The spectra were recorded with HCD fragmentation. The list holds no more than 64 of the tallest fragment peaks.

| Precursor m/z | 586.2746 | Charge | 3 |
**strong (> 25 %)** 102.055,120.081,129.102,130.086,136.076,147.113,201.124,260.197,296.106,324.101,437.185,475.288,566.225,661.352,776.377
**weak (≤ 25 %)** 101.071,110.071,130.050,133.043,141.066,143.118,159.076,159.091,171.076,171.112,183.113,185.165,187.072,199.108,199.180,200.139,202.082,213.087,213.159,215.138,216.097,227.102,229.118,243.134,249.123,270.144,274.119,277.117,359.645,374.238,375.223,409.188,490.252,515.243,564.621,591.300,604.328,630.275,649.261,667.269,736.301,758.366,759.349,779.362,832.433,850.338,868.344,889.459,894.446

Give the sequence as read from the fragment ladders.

The precursor is at m/z 586.2746, its charge is 3+, and its neutral mass is 1755.802 Da.

y ladder, starting at 19.018 for water plus a proton, read from the C-terminus:
y1 147.113: +128.095 = K
y2 260.197: +113.084 = L/I
y3 374.238: +114.041 = N
y4 475.288: +101.050 = T
y5 604.328: +129.040 = E
y6 661.352: +57.024 = G
y7 776.377: +115.025 = D
y8 889.459: +113.082 = L/I
Going from the last y ion to the whole peptide (MH+): 867.35 = an unresolved gap

b series, reading in from the N-terminus, initial value a proton (1.007):
b2 324.101: +323.094 = a gap that may be C(+57.02) + Y (this step gives no order)
b3 437.185: +113.084 = L/I
b4 566.225: +129.040 = E
b5 667.269: +101.044 = T
b7 868.344: +201.075 = a gap that may be N + S (this step gives no order)

Sequence with mass gaps: <gap 323.094>LET<gap 201.075>LDGETNLK. Leu and Ile weigh the same, so both are written L.

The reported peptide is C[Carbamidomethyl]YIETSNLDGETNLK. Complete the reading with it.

- C[Carbamidomethyl]Y: calculated 323.094, observed 323.094
- SN: calculated 201.075, observed 201.075
Peptide mass: 1755.799 Da (calculated).

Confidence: 99%
Assigned peaks: 147.113 is y1, 260.197 is y2, 374.238 is y3, 475.288 is y4, 604.328 is y5, 661.352 is y6, 776.377 is y7, 889.459 is y8, 324.101 is b2, 437.185 is b3, 566.225 is b4, 667.269 is b5, 868.344 is b7, 129.102 is y1-H2O, 130.086 is y1-NH3, 758.366 is y7-H2O, 759.349 is y7-NH3, 649.261 is b5-H2O, 736.301 is b6-H2O, 850.338 is b7-H2O, 133.043 is a1, 296.106 is a2, 409.188 is a3, 159.076 is int. GE-CO, 187.072 is int. GE, 201.124 is int. LD-CO, 202.082 is int. SN, 215.138 is int. IE-CO, 216.097 is int. TN, 229.118 is int. LD, 243.134 is int. IE, 102.055 is imm E, 136.076 is imm Y